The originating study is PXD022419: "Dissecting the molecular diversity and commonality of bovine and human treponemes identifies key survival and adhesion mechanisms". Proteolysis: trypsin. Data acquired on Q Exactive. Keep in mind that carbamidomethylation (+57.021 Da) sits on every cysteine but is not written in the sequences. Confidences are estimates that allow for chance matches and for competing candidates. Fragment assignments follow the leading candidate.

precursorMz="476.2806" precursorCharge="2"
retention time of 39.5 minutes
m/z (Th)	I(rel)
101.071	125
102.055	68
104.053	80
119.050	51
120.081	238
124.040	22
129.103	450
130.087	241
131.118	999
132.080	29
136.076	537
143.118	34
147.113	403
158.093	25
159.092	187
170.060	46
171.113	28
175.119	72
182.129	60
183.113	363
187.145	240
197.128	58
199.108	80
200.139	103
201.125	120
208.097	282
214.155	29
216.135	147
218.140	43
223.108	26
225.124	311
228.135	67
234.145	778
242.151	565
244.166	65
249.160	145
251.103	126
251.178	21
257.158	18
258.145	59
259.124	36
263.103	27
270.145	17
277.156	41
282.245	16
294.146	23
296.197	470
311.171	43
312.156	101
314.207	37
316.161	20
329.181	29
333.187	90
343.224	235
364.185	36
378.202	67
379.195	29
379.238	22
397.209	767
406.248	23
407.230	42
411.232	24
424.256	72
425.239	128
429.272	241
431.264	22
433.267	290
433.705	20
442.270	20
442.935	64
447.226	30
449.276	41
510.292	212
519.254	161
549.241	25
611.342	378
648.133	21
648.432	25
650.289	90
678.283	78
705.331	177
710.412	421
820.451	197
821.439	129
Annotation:
147.11 y1 +K
234.15 y2 +S
397.21 y3 +Y
510.29 y4 +L
611.34 y5 +T
710.41 y6 +V
242.15 b2 +LQ
442.27 b4 +VT
129.10 y1-H2O
130.09 y1-NH3
216.14 y2-H2O
379.20 y3-H2O
820.45 y7-H2O
821.44 y7-NH3
225.12 b2-NH3
424.26 b4-H2O
425.24 b4-NH3
214.16 a2
183.11 internal VT-H2O
200.14 internal QV-CO
201.13 internal VT
223.11 internal YS-CO
228.14 internal QV
249.16 internal LY-CO
251.10 internal YS
277.16 internal LY
296.20 internal VTL-H2O
311.17 internal QVT-H2O
314.21 internal VTL
329.18 internal QVT
364.19 internal LYS
378.20 internal TLY
101.07 imm Q
136.08 imm Y
Best candidate: LQVTLYSK [likely]; alternatively IQVTLYSK [long shot]
Mass alone cannot separate the I and L versions.